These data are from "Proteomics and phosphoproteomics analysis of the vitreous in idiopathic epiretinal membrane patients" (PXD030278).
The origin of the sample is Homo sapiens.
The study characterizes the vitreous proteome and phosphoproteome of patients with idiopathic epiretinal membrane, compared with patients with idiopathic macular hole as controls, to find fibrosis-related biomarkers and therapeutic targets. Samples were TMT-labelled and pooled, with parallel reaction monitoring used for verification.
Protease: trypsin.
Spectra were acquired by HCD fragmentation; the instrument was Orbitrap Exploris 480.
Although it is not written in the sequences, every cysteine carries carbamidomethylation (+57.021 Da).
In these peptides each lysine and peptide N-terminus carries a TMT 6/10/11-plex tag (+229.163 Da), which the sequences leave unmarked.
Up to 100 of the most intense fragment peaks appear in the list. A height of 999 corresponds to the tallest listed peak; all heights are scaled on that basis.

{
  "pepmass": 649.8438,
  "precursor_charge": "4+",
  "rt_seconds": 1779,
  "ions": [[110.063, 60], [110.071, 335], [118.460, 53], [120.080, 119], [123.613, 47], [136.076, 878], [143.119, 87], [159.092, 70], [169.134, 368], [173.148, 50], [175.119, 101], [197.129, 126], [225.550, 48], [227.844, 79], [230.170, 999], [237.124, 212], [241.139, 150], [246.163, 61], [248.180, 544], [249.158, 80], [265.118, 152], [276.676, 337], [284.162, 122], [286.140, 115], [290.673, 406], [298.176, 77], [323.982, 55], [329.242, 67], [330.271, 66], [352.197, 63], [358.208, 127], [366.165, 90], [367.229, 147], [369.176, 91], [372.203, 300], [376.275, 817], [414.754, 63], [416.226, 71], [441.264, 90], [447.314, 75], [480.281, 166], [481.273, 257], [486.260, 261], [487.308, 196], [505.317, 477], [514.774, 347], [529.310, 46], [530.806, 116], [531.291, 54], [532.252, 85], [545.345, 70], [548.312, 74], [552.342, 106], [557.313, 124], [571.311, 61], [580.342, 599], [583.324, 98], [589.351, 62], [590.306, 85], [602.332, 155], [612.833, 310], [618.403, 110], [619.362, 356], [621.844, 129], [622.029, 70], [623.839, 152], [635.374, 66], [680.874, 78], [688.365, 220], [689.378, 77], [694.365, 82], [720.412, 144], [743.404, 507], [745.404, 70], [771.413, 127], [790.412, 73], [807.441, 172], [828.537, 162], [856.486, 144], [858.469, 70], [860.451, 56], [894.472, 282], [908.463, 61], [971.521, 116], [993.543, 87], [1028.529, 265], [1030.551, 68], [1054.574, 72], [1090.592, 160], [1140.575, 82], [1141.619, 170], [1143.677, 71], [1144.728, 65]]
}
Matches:
1. HNVYIN(deam)GITYTPVSSTNEK | 99%
Elemental formula: C110[13C]8H184N26[15N]2O37 | Error: -4.8 ppm | Share of listed intensity explained: 68% | Stretches of unproven order: Y10-T11
Peaks accounted for:
whole tag: 230.170
imm. Y: 136.076
y1+: 376.275
b3+: 580.342
b4+: 743.404
y2+: 505.317
b3++: 290.673
int(PV-CO): 169.134
y3+: 619.362
b7++: 514.774
imm. H: 110.071
b9-H2O++: 612.833
b4++: 372.203
y6+: 894.472
b7+: 1028.529
b6++: 486.260
b2+: 481.273
int(TY-CO): 237.124
y2-H2O+: 487.308
y5+: 807.441
b8+: 1141.619
y8+: 1090.592
y3-NH3+: 602.332
int(TY): 265.118
b2++: 241.139
b1+: 367.229
y4+: 720.412
b5+: 856.486
b9++: 621.844
int(PV): 197.129
int(PVS): 284.162
b6+: 971.521
int(IN(deam)G): 286.140
a3+: 552.342
int(TYT): 366.165
y7+: 993.543
b10-H2O++: 694.365
int(TPV): 298.176
y5-NH3+: 790.412
y4-NH3++: 352.197
b8++: 571.311